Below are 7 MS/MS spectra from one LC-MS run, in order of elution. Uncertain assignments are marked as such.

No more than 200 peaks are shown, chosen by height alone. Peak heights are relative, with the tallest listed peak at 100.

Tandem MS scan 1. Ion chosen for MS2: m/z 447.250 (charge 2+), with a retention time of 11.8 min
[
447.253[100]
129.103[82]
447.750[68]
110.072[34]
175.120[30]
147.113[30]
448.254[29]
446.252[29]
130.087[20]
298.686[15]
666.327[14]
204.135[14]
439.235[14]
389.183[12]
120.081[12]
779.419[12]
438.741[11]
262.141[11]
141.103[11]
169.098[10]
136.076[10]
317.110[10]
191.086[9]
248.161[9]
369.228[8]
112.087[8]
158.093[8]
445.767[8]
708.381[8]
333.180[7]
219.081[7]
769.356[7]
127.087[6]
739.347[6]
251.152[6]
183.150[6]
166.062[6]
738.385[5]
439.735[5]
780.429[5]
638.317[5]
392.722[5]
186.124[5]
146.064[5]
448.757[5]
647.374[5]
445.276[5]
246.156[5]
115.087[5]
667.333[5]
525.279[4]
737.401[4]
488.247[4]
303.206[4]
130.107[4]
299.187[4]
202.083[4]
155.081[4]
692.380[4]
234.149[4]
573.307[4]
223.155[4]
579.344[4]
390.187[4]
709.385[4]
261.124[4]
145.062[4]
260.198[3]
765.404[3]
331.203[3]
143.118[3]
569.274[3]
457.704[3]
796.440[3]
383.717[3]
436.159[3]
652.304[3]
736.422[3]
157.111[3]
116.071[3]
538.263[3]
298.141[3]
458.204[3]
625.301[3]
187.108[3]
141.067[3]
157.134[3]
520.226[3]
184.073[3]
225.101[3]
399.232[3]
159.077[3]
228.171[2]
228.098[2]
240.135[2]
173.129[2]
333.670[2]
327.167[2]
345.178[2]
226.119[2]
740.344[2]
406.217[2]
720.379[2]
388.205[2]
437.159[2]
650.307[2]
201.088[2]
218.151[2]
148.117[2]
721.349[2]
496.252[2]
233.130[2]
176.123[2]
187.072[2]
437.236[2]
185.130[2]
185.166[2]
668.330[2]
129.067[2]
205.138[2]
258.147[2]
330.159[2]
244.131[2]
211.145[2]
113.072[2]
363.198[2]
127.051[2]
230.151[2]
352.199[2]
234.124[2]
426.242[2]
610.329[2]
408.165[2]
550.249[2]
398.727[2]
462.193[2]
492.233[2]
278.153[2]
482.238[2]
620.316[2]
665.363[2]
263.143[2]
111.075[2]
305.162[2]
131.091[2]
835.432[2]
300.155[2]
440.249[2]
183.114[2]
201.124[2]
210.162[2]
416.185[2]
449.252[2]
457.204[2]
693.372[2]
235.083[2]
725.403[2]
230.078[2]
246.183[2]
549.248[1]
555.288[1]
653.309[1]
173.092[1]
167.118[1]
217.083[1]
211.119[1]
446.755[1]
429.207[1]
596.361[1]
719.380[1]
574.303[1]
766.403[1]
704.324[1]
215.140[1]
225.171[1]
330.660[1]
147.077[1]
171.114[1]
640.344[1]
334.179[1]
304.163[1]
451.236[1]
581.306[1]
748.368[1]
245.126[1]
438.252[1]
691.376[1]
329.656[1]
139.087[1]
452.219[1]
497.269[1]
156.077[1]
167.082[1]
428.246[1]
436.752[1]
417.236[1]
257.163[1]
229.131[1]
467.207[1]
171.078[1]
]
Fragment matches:
147.113 → y1
278.153 → y2
406.217 → y3
569.274 → y4
666.327 → y5
333.670 → y5++
765.404 → y6
228.171 → b2
129.103 → y1-H2O
130.087 → y1-NH3
261.124 → y2-NH3
388.205 → y3-H2O
389.183 → y3-NH3
748.368 → y6-NH3
210.162 → b2-H2O
211.145 → b2-NH3
438.252 → parent-H2O++
438.741 → parent-NH3++
447.253 → parent++
136.076 → immonium Y
130.107 → y1-H2O 13C
131.091 → y1-NH3 13C
148.117 → y1 13C
390.187 → y3-NH3 13C
667.333 → y5 13C
668.330 → y5 13C2
766.403 → y6 13C
Rank 1: KVPYQMK (70%); else something else (30%)

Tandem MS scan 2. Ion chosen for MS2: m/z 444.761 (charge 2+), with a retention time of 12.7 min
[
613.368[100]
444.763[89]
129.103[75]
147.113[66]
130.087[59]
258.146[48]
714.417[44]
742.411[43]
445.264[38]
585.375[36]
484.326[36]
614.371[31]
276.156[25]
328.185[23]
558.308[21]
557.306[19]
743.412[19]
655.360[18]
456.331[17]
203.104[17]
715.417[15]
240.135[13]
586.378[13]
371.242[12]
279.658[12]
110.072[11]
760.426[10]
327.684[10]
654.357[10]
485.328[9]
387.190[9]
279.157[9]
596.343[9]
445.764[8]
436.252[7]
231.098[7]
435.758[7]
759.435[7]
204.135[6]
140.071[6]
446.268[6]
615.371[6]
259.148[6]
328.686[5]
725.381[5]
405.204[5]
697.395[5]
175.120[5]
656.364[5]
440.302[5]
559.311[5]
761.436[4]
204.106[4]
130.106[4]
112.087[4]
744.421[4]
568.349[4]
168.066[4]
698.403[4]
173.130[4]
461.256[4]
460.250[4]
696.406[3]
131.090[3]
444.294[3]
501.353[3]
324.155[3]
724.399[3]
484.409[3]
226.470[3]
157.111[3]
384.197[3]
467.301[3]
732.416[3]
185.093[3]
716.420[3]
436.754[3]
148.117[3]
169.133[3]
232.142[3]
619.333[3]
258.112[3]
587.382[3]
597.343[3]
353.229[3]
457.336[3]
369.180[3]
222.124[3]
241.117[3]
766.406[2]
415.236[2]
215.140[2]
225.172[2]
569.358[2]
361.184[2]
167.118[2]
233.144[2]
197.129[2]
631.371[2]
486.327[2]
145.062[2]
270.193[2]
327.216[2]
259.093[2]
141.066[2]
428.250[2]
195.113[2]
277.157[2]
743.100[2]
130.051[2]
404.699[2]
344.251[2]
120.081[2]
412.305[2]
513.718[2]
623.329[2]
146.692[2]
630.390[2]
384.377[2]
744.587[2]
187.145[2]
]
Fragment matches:
147.113 → y1
276.156 → y2
405.204 → y3
619.333 → y5
732.416 → y6
270.193 → b2
371.242 → b3
484.326 → b4
613.368 → b5
742.411 → b6
129.103 → y1-H2O
130.087 → y1-NH3
258.146 → y2-H2O
387.190 → y3-H2O
353.229 → b3-H2O
467.301 → b4-NH3
596.343 → b5-NH3
724.399 → b6-H2O
725.381 → b6-NH3
456.331 → a4
585.375 → a5
714.417 → a6
435.758 → parent-H2O++
436.252 → parent-NH3++
444.763 → parent++
187.145 → internal LT-CO
197.129 → internal LT-H2O
215.140 → internal LT
231.098 → internal EE-CO
259.093 → internal EE
112.087 → immonium R-NH3
130.106 → y1-H2O 13C
131.090 → y1-NH3 13C
148.117 → y1 13C
259.148 → y2-H2O 13C
277.157 → y2 13C
436.754 → parent-NH3++ 13C
445.264 → parent++ 13C
445.764 → parent++ 13C2
446.268 → parent++ 13C3
457.336 → a4 13C
485.328 → b4 13C
486.327 → b4 13C2
586.378 → a5 13C
587.382 → a5 13C2
597.343 → b5-NH3 13C
614.371 → b5 13C
615.371 → b5 13C2
715.417 → a6 13C
716.420 → a6 13C2
743.412 → b6 13C
744.421 → b6 13C2
Rank 1: RLTLEEK (85%); else something else (15%)
PTMs: none
Elemental formula: C38H69N11O13
Matched intensity: 72%
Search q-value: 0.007

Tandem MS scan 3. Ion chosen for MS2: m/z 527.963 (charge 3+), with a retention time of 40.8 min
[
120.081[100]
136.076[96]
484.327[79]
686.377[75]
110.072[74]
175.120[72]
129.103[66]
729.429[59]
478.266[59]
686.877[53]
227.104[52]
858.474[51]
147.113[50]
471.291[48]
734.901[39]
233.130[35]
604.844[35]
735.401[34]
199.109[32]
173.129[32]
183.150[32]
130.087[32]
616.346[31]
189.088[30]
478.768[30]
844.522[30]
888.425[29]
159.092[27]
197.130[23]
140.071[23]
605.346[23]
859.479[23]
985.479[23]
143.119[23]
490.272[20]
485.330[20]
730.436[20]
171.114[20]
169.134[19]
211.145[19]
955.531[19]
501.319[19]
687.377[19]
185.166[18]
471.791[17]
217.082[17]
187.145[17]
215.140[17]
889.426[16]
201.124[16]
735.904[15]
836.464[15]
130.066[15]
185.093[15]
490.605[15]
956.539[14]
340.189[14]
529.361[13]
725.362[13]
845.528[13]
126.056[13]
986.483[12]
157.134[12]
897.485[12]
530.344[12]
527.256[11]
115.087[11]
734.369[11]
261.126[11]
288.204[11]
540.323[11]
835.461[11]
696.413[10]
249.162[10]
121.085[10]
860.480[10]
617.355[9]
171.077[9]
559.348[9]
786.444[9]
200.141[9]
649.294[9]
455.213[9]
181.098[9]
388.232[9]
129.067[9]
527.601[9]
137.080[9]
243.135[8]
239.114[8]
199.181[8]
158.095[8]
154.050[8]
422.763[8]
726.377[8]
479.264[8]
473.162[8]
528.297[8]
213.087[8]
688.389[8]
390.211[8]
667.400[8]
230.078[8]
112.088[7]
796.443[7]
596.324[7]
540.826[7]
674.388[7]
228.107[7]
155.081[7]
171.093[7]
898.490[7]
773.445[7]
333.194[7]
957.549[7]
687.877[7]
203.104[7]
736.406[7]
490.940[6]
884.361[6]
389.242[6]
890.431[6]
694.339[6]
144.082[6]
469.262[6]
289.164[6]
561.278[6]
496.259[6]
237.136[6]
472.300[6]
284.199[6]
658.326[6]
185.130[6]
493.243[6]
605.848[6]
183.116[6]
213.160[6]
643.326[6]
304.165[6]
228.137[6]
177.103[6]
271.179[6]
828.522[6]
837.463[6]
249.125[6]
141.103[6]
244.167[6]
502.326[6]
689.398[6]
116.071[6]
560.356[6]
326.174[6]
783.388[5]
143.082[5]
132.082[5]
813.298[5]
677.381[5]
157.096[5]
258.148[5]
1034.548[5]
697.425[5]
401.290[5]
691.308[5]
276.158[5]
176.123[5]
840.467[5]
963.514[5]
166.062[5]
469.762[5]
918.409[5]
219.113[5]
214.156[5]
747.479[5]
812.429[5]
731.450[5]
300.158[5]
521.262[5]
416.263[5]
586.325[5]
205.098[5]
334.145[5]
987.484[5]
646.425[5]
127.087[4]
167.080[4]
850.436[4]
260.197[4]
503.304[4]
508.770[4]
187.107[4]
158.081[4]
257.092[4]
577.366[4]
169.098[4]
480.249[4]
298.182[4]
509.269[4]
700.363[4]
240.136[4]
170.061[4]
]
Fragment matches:
175.120 → y1
288.204 → y2
484.327 → y4
696.413 → y6
540.323 → y9++
604.844 → y10++
686.377 → y11++
734.901 → y12++
490.272 → y12+++
211.145 → b2
158.095 → y1-NH3
271.179 → y2-NH3
596.324 → y10-NH3++
183.150 → a2
112.088 → immonium R-NH3
136.076 → immonium Y
137.080 → immonium Y 13C
176.123 → y1 13C
485.330 → y4 13C
490.605 → y12+++ 13C
490.940 → y12+++ 13C2
540.826 → y9++ 13C
605.346 → y10++ 13C
605.848 → y10++ 13C2
686.877 → y11++ 13C
687.377 → y11++ 13C2
687.877 → y11++ 13C3
735.401 → y12++ 13C
735.904 → y12++ 13C2
736.406 → y12++ 13C3
Rank 1: LPYENLRPDPVLR (98%)
PTMs: none
Elemental formula: C72H116N20O20
Matched intensity: 26%
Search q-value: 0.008
Likely interfering peptide: VPELDLVNR (2+, m/z 527.80): b2 197.130, y2 289.164, b3 326.174, y3 388.232, y4 501.319, y5 616.346, y6 729.429, y7 858.474, y8 955.531

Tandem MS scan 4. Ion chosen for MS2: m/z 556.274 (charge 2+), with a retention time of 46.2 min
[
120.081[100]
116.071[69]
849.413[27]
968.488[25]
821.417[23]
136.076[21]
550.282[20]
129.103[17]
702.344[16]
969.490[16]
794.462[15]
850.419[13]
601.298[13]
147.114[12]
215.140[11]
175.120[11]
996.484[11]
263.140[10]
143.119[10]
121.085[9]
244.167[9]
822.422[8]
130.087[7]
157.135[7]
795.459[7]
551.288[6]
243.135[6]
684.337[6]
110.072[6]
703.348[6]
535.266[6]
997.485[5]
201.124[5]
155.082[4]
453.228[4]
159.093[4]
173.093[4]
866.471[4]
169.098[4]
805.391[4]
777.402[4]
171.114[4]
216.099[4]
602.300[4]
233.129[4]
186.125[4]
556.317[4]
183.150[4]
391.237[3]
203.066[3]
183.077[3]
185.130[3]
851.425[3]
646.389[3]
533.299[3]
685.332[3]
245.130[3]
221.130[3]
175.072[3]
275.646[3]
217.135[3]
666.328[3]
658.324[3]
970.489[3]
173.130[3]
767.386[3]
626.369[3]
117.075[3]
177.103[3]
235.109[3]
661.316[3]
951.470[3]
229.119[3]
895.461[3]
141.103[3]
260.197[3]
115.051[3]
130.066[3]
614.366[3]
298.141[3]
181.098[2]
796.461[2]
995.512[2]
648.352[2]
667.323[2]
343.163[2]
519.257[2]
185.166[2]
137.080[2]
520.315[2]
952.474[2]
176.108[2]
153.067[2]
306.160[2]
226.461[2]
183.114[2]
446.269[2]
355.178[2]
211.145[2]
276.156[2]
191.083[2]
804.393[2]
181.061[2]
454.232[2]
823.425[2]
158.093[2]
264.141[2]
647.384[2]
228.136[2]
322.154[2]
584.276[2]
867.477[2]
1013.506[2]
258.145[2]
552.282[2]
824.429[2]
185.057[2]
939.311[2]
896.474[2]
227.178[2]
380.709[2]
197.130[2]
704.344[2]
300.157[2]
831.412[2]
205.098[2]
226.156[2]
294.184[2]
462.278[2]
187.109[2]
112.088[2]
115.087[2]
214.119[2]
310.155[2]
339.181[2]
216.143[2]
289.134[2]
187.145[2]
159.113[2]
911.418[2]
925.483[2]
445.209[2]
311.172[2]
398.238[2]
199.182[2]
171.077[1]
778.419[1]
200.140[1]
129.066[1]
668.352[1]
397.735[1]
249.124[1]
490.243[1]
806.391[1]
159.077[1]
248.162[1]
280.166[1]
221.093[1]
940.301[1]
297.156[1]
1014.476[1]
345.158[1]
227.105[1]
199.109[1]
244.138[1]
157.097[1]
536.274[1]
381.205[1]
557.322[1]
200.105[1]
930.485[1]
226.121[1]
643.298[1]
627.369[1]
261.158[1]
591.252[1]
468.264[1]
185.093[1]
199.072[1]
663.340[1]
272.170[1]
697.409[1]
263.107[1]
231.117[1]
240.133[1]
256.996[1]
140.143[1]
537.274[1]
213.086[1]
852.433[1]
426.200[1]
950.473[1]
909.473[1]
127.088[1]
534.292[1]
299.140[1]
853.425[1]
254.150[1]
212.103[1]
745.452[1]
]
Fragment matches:
116.071 → y1
263.140 → y2
601.298 → b5
702.344 → b6
849.413 → b7
996.484 → b8
245.130 → y2-H2O
468.264 → b4-H2O
584.276 → b5-NH3
684.337 → b6-H2O
343.163 → b6-NH3++
821.417 → a7
968.488 → a8
112.088 → immonium R-NH3
120.081 → immonium F
117.075 → y1 13C
121.085 → immonium F 13C
264.141 → y2 13C
602.300 → b5 13C
703.348 → b6 13C
704.344 → b6 13C2
822.422 → a7 13C
823.425 → a7 13C2
824.429 → a7 13C3
850.419 → b7 13C
851.425 → b7 13C2
852.433 → b7 13C3
969.490 → a8 13C
970.489 → a8 13C2
997.485 → b8 13C
Rank 1: RISEDTFFP (50%); else something else (50%)

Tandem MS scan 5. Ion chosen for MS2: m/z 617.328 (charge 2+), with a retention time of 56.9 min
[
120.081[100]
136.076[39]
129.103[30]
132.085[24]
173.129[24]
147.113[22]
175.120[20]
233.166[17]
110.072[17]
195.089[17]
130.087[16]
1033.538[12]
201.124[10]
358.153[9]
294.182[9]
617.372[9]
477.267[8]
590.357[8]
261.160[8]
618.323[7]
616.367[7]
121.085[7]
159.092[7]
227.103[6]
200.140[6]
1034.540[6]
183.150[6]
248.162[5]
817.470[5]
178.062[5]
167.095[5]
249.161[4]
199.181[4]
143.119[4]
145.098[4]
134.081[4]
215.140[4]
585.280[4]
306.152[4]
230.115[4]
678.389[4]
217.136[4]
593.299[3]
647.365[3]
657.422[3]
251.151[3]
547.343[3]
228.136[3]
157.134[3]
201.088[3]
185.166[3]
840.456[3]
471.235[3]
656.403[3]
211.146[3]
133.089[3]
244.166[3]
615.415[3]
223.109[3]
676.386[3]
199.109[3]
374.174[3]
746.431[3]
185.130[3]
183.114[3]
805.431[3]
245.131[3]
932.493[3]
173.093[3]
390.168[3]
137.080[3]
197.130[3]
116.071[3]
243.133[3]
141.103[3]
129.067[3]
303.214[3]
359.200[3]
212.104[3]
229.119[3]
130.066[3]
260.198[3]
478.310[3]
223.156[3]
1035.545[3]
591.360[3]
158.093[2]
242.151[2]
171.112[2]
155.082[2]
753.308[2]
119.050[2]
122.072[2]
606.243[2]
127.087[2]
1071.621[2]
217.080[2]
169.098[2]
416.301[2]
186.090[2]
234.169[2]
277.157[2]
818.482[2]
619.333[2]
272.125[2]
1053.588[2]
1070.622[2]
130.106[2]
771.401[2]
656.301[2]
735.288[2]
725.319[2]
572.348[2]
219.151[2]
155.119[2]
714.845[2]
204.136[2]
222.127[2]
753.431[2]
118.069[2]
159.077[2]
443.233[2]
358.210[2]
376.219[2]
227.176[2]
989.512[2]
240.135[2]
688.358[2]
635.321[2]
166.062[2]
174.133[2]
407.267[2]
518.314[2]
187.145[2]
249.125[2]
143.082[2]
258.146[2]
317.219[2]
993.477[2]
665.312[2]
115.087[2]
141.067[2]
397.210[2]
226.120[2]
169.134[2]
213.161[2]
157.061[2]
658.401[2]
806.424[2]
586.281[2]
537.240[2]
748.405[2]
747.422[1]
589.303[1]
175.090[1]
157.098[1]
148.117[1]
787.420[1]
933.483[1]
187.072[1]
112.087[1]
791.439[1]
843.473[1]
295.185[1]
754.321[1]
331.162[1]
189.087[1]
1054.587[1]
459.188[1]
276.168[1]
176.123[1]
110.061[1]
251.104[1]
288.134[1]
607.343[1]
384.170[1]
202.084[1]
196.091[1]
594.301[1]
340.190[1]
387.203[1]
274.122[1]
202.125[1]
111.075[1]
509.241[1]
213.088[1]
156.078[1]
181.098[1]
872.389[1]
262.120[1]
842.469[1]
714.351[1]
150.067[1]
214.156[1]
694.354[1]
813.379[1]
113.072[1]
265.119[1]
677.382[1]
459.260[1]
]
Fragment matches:
175.120 → y1
518.314 → y4
647.365 → y5
746.431 → y6
817.470 → y7
932.493 → y8
1033.538 → y9
201.124 → b2
158.093 → y1-NH3
183.114 → b2-H2O
173.129 → a2
112.087 → immonium R-NH3
174.133 → a2 13C
176.123 → y1 13C
202.125 → b2 13C
1034.540 → y9 13C
1035.545 → y9 13C2
Rank 1: TVTDAVEMLVR (85%); else something else (15%)
PTMs: none
Elemental formula: C52H92N14O18S
Matched intensity: 12%
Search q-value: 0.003

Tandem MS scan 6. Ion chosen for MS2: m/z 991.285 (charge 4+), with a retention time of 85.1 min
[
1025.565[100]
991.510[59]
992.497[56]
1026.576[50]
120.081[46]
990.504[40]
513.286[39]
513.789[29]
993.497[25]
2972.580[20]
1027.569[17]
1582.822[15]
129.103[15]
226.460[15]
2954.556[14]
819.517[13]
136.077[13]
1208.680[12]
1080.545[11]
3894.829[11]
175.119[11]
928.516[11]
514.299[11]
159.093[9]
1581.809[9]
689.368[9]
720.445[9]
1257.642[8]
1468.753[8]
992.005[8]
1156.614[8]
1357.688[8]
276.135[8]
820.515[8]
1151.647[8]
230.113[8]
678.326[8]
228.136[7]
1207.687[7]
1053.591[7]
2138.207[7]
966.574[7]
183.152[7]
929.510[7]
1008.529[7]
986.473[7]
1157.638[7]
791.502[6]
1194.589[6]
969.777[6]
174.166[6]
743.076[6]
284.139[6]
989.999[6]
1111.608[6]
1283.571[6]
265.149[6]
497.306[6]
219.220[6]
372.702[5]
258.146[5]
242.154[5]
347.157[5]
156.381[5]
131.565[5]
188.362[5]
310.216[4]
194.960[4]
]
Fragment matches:
175.119 → y1
928.516 → y8
1025.565 → y9
513.286 → y9++
1156.614 → y10
1257.642 → y11
689.368 → b6
1080.545 → b9
678.326 → b11++
1468.753 → b12
1581.809 → b13
1008.529 → y9-NH3
228.136 → internal QV
276.135 → internal FQ
120.081 → immonium F
136.077 → immonium Y
513.789 → y9++ 13C
1026.576 → y9 13C
1582.822 → b13 13C
Rank 1: GFKDQIYDIFQLLPPKIQVGVFSATMPPEALEITR (90%)
PTMs: none
Elemental formula: C185H289N43O51S
Matched intensity: 43%
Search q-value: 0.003

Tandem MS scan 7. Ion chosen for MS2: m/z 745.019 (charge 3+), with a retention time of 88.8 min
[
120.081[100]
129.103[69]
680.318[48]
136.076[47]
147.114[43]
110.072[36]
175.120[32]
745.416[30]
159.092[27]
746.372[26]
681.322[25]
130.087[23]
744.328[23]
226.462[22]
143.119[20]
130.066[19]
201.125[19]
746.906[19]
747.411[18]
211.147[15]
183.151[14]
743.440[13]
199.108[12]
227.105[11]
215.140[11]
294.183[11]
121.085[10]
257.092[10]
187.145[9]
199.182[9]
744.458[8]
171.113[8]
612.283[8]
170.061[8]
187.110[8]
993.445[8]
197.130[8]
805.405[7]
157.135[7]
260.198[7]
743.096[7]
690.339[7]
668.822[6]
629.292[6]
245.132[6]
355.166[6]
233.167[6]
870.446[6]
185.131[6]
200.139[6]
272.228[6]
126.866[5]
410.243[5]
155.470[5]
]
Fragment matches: no assignments
Rank 1: no peptide assigned

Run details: Proteolysis was carried out with trypsin. MS/MS fragmentation: HCD.